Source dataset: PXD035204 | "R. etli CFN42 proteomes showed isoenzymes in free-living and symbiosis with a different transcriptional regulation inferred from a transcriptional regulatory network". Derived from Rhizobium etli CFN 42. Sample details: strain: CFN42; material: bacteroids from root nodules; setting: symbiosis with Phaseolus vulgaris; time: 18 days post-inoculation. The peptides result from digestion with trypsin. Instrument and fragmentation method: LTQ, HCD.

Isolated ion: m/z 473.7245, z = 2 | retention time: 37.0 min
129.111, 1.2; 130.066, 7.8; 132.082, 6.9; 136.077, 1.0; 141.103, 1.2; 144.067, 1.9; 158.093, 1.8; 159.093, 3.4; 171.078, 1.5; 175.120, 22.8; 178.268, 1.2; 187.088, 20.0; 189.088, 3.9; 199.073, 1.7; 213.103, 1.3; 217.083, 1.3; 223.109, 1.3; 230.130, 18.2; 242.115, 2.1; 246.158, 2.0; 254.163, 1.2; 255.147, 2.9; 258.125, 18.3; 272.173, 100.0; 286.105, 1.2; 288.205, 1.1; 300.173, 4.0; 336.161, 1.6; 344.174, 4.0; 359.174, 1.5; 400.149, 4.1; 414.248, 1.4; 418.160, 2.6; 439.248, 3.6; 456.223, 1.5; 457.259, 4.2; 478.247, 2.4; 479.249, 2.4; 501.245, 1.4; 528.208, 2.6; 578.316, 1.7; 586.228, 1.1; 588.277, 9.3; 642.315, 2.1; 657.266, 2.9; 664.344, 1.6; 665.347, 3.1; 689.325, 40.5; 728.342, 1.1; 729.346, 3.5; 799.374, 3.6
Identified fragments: 175.120 = y1 +R, 272.173 = y2 +P, 501.245 = y4 +ND, 588.277 = y5 +S, 689.325 = y6 +T, 258.125 = b2 +AW, 359.174 = b3 +T, 158.093 = y1-NH3, 254.163 = y2-H2O, 255.147 = y2-NH3, 336.161 = y6-H2O(2+), 657.266 = b6-H2O, 230.130 = a2, 171.078 = int(TS-H2O), 189.088 = int(TS), 418.160 = int(TSND), 159.093 = W immonium
Suggested sequence: AWTSNDPR (almost certain)
Mods: none
Molecular formula: C40H59N13O14
Monoisotopic mass: 945.4304 Da
Intensity explained: 70%
Bond coverage: 5 of 7
Protein's organism: Rhizobium etli
Order not fixed by the main ion series: A1-W2, N5-D6